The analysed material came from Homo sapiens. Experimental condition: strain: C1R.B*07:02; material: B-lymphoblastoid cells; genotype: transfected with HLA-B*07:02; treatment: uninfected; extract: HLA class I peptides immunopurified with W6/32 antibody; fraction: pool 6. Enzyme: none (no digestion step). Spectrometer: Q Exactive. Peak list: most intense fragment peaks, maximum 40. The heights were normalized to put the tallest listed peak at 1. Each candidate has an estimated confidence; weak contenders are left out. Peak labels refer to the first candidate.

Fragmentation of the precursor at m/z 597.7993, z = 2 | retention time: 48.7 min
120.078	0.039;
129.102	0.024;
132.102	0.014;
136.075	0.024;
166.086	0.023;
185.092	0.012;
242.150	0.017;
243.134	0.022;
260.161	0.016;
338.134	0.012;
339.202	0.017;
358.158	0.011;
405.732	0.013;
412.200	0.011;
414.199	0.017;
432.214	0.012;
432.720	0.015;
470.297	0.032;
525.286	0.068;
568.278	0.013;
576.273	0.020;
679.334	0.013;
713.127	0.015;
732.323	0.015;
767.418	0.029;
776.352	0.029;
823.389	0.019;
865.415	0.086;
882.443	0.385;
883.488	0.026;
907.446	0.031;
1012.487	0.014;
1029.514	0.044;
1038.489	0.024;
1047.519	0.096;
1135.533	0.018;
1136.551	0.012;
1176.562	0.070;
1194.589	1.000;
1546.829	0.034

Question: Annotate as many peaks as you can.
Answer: {"y1 +F": 166.086, "y8": 1038.489, "b4": 525.286, "b6 +LE": 767.418, "b7 +D": 882.443, "b8 +F": 1029.514, "b7-17": 865.415, "b7-18^2": 432.720, "b8-17": 1012.487, "p": 1194.589, "int DLE": 358.158, "immonium F": 120.078}

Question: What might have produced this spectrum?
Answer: RPRDLEDFF 99%

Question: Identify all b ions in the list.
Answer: b4, b6, b7 and b8.

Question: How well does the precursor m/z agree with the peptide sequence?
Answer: The calculated m/z equals 597.7987; accordingly, the error equals +0.9 ppm.